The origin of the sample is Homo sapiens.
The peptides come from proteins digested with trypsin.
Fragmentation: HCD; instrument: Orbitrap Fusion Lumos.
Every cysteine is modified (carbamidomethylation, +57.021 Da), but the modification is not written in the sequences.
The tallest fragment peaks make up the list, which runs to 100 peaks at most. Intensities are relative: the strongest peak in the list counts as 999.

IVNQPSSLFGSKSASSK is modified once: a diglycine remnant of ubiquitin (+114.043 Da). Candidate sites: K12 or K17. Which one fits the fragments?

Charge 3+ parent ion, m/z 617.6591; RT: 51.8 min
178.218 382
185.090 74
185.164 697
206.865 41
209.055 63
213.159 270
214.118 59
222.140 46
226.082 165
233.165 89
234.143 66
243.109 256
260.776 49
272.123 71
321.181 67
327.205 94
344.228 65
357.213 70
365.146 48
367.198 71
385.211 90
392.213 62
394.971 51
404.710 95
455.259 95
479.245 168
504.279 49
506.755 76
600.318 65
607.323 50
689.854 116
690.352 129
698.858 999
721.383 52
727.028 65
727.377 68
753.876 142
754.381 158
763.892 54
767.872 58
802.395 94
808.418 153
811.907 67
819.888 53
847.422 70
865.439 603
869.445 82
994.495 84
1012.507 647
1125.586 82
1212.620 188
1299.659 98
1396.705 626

Compatible with y(2) at 234.143, y(3) at 321.181 and y(5) at 479.245: K12. Not compatible: K17. The peptide is IVNQPSSLFGSK(gg)SASSK, with the modification on K12.

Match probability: 0.99
Explained peaks:
234.143  y(2)
321.181  y(3)
392.213  y(4)
479.245  y(5)
721.383  y(6)
808.418  y(7)
404.710  y(7) 2+
865.439  y(8)
1012.507  y(9)
506.755  y(9) 2+
1125.586  y(10)
1212.620  y(11)
1299.659  y(12)
1396.705  y(13)
698.858  y(13) 2+
869.445  y(16) 2+
213.159  b(2)
327.205  b(3)
455.259  b(4)
847.422  y(8)-H2O
994.495  y(9)-H2O
689.854  y(13)-H2O 2+
690.352  y(13)-NH3 2+
753.876  y(14)-H2O 2+
754.381  y(14)-NH3 2+
185.164  a(2)
185.090  internal-PS
214.118  internal-VN
243.109  internal-NQ
272.123  internal-PSS
385.211  internal-PSSL